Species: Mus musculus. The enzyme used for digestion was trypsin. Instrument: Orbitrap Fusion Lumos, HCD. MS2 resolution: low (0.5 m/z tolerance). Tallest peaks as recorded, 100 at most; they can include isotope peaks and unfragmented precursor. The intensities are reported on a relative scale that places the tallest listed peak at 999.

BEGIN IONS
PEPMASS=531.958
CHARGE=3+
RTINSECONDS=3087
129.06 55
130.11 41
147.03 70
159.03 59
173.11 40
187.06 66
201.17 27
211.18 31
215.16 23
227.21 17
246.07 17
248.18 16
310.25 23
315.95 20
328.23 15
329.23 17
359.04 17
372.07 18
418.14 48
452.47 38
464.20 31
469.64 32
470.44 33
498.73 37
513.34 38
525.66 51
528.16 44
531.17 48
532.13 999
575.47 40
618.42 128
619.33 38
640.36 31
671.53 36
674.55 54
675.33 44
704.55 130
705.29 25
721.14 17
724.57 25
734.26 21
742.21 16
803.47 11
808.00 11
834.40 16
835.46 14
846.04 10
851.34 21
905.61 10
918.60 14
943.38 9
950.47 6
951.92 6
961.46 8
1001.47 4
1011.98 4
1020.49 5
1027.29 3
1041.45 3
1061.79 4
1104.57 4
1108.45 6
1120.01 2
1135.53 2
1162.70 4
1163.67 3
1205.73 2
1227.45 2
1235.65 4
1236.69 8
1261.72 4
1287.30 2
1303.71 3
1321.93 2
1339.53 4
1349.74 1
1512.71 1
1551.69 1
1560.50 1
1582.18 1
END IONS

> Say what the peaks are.
704.55: y(12)++; 618.42: b(11)++; 147.03: y(1); 187.06: b(2); 159.03: a(2); 129.06: y(1)-H2O; 674.55: b(12)++; 575.47: y(10)++; 513.34: y(13)+++; 640.36: y(11)++; 724.57: b(13)++; 851.34: b(7); 372.07: y(7)++; 246.07: y(2); 359.04: y(3); 834.40: b(7)-NH3; 1235.65: b(11); 1261.72: y(11)-NH3

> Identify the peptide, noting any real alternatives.
GEEELRHLEAALVK (99%)

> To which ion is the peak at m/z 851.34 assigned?
m/z 851.34, ion b(7), the first 7 residues (GEEELRH), charge 1+.

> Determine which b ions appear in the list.
b2, b7, b11, b12 and b13.

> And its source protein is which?
Serine/arginine repetitive matrix protein 2 (Srrm2, Q8BTI8), residues 38 to 51.